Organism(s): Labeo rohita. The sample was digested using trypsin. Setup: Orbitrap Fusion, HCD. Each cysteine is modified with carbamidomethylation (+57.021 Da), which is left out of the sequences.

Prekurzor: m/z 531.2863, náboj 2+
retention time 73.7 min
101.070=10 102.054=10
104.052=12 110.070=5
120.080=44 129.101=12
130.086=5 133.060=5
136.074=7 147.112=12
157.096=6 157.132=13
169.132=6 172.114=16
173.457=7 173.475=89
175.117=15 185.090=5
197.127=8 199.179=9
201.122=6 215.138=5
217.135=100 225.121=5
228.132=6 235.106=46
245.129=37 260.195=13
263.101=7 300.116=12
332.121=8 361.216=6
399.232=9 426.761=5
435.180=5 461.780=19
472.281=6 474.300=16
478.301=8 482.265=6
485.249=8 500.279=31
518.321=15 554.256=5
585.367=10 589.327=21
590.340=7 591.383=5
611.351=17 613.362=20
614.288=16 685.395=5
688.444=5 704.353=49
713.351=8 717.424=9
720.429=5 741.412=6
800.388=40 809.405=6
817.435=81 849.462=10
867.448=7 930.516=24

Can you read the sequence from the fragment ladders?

For the precursor at m/z 531.2863 in charge state 2+, the neutral mass is 1060.558 Da.

y ladder from the C-terminus, baseline water + proton = 19.018:
y1 175.117: +156.099 = R
y? 361.216: +186.099 = maybe W, or S + V; order not shown
y? 474.300: +113.084 = L/I
y? 589.327: +115.027 = D
y? 704.353: +115.026 = D
y? 817.435: +113.082 = L/I
y? 930.516: +113.081 = L/I
Last y ion to MH+: 131.05 = M

Putting the steps together: MLLDDL<gap 186.099>R. This is not a full sequence. Each L may be isoleucine.

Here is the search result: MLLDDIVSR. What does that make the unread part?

186.099: VS, 186.100 by calculation
Whole peptide: calculated 1060.559 Da, measured 1060.558.

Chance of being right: 0.99
Peak annotations:
mz,ion
217.135,a2
817.435,y7
704.353,y6
245.129,b2
930.516,y8
589.327,y5
474.300,y4
175.117,y1
104.052,immonium M
361.216,y3
Probable second peptide in the scan: RIETLQEEIAFLK/3 at m/z 530.64, with y1 147.112, y2 260.195, b3 399.232, y4 478.301, b4 500.279, y5 591.383, b5 613.362, y7 849.462